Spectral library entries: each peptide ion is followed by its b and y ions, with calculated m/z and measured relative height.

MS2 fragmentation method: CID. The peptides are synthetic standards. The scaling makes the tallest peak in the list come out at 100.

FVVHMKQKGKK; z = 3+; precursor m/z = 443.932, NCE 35
138.108 1 y2(2+)
147.113 3 y1
242.139 2 b4(2+)
247.144 17 b2
275.208 1 y2
307.660 1 b5(2+)
332.229 2 y3
346.213 6 b3
358.742 1 y6(2+)
424.263 17 y7(2+)
435.736 29 b7(2+)
483.271 4 b4
492.792 19 y8(2+)
499.784 6 b8(2+)
528.295 3 b9(2+)
542.326 100 y9(2+)
588.383 1 y5
592.342 30 b10(2+)
614.312 4 b5
716.478 2 y6
742.407 4 b6
870.465 1 b7
1055.582 1 b9

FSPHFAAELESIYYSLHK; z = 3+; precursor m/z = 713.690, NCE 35
199.132 1 y3(2+)
235.108 6 b2
235.113 6 b4(2+)
284.172 13 y2
324.179 2 y5(2+)
332.160 2 b3
344.166 6 b6(2+)
397.256 19 y3
405.711 9 y6(2+)
444.206 11 b8(2+)
462.253 4 y7(2+)
469.219 11 b4
484.288 27 y4
500.748 11 b9(2+)
505.769 15 y8(2+)
565.269 11 b10(2+)
570.290 19 y9(2+)
616.288 9 b5
626.832 22 y10(2+)
647.351 57 y5
665.327 20 b12(2+)
687.325 27 b6
691.354 47 y11(2+)
758.362 13 b7
762.391 24 y13(2+)
810.414 100 y6
828.391 9 b14(2+)
835.925 24 y14(2+)
887.405 17 b8
904.454 34 y15(2+)
923.499 25 y7
928.449 10 b16(2+)
952.981 76 y16(2+)
996.497 33 y17(2+)
996.978 33 b17(2+)
1000.489 12 b9
1010.531 22 y8
1129.531 11 b10
1139.573 11 y9
1216.563 5 b11
1252.657 7 y10
1329.647 5 b12
1452.737 1 y12
1492.711 1 b13
1523.774 1 y13

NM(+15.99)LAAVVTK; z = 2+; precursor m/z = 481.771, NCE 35
147.113 2 y1
248.160 10 y2
259.171 1 y5(2+)
262.086 57 b2
347.229 18 y3
351.231 1 y7(2+)
375.170 20 b3
424.749 16 y8(2+)
446.207 23 b4
446.297 23 y4
517.244 31 b5
517.334 31 y5
588.372 68 y6
616.312 5 b6
701.456 100 y7
715.381 4 b7
816.428 2 b8
848.491 1 y8

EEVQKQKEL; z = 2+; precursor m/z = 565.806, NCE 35
259.092 10 b2
259.153 10 y4(2+)
261.145 6 y2
358.161 6 b3
371.690 7 b6(2+)
387.229 5 y6(2+)
389.239 10 y3
436.764 32 y7(2+)
486.219 11 b4
500.259 100 b8(2+)
501.285 24 y8(2+)
517.298 12 y4
614.314 3 b5
645.393 23 y5
742.373 11 b6
773.452 14 y6
870.468 20 b7
872.520 13 y7
999.511 3 b8

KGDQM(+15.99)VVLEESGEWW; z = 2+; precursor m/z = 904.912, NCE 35
301.151 1 b3
391.176 17 y2
429.209 1 b4
444.236 1 b8(2+)
508.758 1 b9(2+)
520.219 1 y3
573.279 1 b10(2+)
576.245 3 b5
577.241 3 y4
616.795 3 b11(2+)
645.306 5 b12(2+)
664.273 9 y5
675.313 15 b6
709.827 25 b13(2+)
774.381 44 b7
793.315 51 y6
802.867 100 b14(2+)
887.466 42 b8
922.358 13 y7
1016.508 24 b9
1035.442 28 y8
1134.510 15 y9
1145.551 24 b10
1232.583 9 b11
1233.579 9 y10
1289.604 4 b12
1380.614 1 y11
1418.647 45 b13
1508.673 1 y12
1604.726 2 b14
1680.721 1 y14

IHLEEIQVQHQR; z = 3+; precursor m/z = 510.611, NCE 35
152.092 1 y2(2+)
175.119 1 y1
220.622 1 y3(2+)
247.142 1 b4(2+)
251.150 15 b2
303.178 3 y2
311.663 1 b5(2+)
334.185 2 y5(2+)
364.234 4 b3
368.205 1 b6(2+)
398.215 1 y6(2+)
432.235 1 b7(2+)
440.236 7 y3
454.757 3 y7(2+)
481.769 1 b8(2+)
493.277 1 b4
519.278 3 y8(2+)
545.798 1 b9(2+)
568.295 8 y4
583.799 8 y9(2+)
614.328 2 b10(2+)
622.320 5 b5
640.341 100 y10(2+)
667.363 7 y5
678.357 1 b11(2+)
708.871 3 y11(2+)
735.404 3 b6
795.422 2 y6
863.462 3 b7
908.506 1 y7
962.531 1 b8
1037.549 1 y8
1090.589 1 b9
1166.591 1 y9
1227.648 1 b10
1279.675 1 y10

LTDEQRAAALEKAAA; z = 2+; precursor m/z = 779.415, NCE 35
232.129 1 y3
330.166 1 b3
337.198 1 y7(2+)
360.224 5 y4
407.706 1 b7(2+)
408.235 1 y9(2+)
443.225 1 b8(2+)
459.209 1 b4
478.743 1 b9(2+)
489.267 4 y5
535.285 4 b10(2+)
550.315 3 y11(2+)
587.267 1 b5
599.807 2 b11(2+)
602.351 3 y6
614.836 12 y12(2+)
663.854 6 b12(2+)
672.349 4 y13(2+)
673.388 4 y7
699.373 100 b13(2+)
722.873 2 y14(2+)
734.891 70 b14(2+)
743.368 8 b6
744.425 6 y8
814.405 6 b7
815.462 3 y9
885.442 20 b8
956.480 24 b9
971.563 2 y10
1069.564 39 b10
1099.622 2 y11
1198.606 46 b11
1228.664 1 y12
1326.701 4 b12
1343.691 1 y13
1397.738 1 b13
1444.739 1 y14

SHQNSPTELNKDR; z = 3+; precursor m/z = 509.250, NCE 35
175.119 15 y1
177.082 1 b3(2+)
209.624 1 y3(2+)
225.098 74 b2
234.104 1 b4(2+)
266.646 3 y4(2+)
277.620 2 b5(2+)
290.146 6 y2
323.188 11 y5(2+)
326.146 1 b6(2+)
353.157 16 b3
376.670 1 b7(2+)
387.709 4 y6(2+)
418.241 9 y3
438.233 2 y7(2+)
441.191 4 b8(2+)
467.200 5 b4
486.759 24 y8(2+)
497.733 74 b9(2+)
530.275 20 y9(2+)
532.284 27 y4
554.232 10 b5
587.297 67 y10(2+)
645.368 18 y5
651.284 100 b6
651.326 100 y11(2+)
676.315 48 b12(2+)
719.855 1 y12(2+)
752.332 3 b7
774.410 9 y6
875.458 4 y7
881.375 10 b8
972.511 8 y8
994.459 2 b9
1059.543 3 y9
1108.502 1 b10

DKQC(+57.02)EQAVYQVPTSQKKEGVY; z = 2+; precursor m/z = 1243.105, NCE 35
372.188 1 b3
467.214 1 y4
532.218 1 b4
595.309 7 y5
618.335 1 y11(2+)
661.261 3 b5
675.311 4 b11(2+)
682.364 1 y12(2+)
723.404 6 y6
774.362 1 b13(2+)
789.320 5 b6
813.430 1 y14(2+)
851.462 1 y7
860.357 5 b7
881.907 1 b15(2+)
912.978 1 y16(2+)
938.494 7 y8
959.425 31 b8
977.499 1 y17(2+)
1010.002 6 b17(2+)
1039.542 3 y9
1057.515 6 y18(2+)
1074.523 13 b18(2+)
1103.034 7 b19(2+)
1121.544 3 y19(2+)
1122.488 12 b9
1136.595 100 y10
1152.568 51 b20(2+)
1185.592 52 y20(2+)
1235.663 1 y11
1250.547 6 b10
1349.615 50 b11
1363.722 6 y12
1446.668 1 b12
1526.785 36 y13
1547.716 2 b13
1625.853 9 y14
1634.748 2 b14
1696.891 7 y15
1762.807 2 b15
1824.949 4 y16
1890.901 4 b16
1953.992 1 y17

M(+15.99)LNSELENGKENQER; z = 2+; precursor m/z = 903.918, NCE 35
261.127 2 b2
304.162 9 y2
375.170 12 b3
432.220 13 y3
462.202 3 b4
487.736 2 y8(2+)
546.263 61 y4
552.257 1 y9(2+)
591.244 11 b5
608.799 7 y10(2+)
631.290 2 b11(2+)
673.321 1 y11(2+)
675.306 69 y5
688.312 3 b12(2+)
704.328 8 b6
716.837 21 y12(2+)
752.341 7 b13(2+)
773.858 40 y13(2+)
803.401 13 y6
830.400 12 y14(2+)
833.371 9 b7
860.422 79 y7
947.414 9 b8
974.465 100 y8
1004.435 4 b9
1103.508 78 y9
1132.530 8 b10
1216.592 71 y10
1261.573 14 b11
1345.634 14 y11
1375.616 5 b12
1432.666 17 y12
1503.674 1 b13
1546.709 17 y13
1632.717 11 b14

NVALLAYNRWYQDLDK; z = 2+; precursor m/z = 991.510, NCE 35
285.156 9 b3
375.224 35 y3
398.240 18 b4
490.251 30 y4
508.288 1 b9(2+)
511.324 12 b5
562.280 1 y8(2+)
582.361 15 b6
601.327 20 b10(2+)
618.309 21 y5
619.302 5 y9(2+)
682.859 2 b11(2+)
700.833 5 y10(2+)
736.352 11 y11(2+)
745.424 7 b7
781.373 38 y6
792.894 22 y12(2+)
804.402 11 b13(2+)
849.436 16 y13(2+)
859.467 3 b8
860.944 3 b14(2+)
884.954 72 y14(2+)
918.457 4 b15(2+)
934.489 11 y15(2+)
967.452 28 y7
1015.568 47 b9
1123.553 21 y8
1201.648 60 b10
1237.596 41 y9
1364.711 85 b11
1400.659 57 y10
1471.696 69 y11
1492.770 52 b12
1584.781 32 y12
1607.797 100 b13
1697.865 11 y13
1720.881 46 b14
1768.902 8 y14
1835.907 47 b15
1867.970 1 y15

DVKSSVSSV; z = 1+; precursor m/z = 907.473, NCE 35
292.150 1 y3
343.198 9 b3
391.219 1 y4
430.230 27 b4
478.251 1 y5
517.262 16 b5
565.283 9 y6
616.330 89 b6
693.378 61 y7
703.362 38 b7
790.394 41 b8
792.446 100 y8

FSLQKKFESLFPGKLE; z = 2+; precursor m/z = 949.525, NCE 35
348.192 1 b3
389.239 3 y3
445.753 1 y8(2+)
446.261 3 y4
476.250 4 b4
504.779 1 b8(2+)
510.274 1 y9(2+)
543.314 56 y5
548.295 1 b9(2+)
604.345 3 b5
647.856 1 y11(2+)
678.372 1 b11(2+)
690.382 22 y6
711.903 1 y12(2+)
732.440 7 b6
755.409 2 b13(2+)
775.932 2 y13(2+)
803.466 3 y7
819.456 31 b14(2+)
832.475 7 y14(2+)
875.991 68 y15(2+)
875.998 68 b15(2+)
879.509 6 b7
890.498 13 y8
1008.551 16 b8
1019.541 8 y9
1095.583 4 b9
1166.609 14 y10
1208.667 24 b10
1294.704 17 y11
1355.736 100 b11
1422.799 7 y12
1452.789 3 b12
1509.810 2 b13
1550.858 1 y13
1637.905 1 b14
1663.942 1 y14
1750.974 1 y15
1750.989 1 b15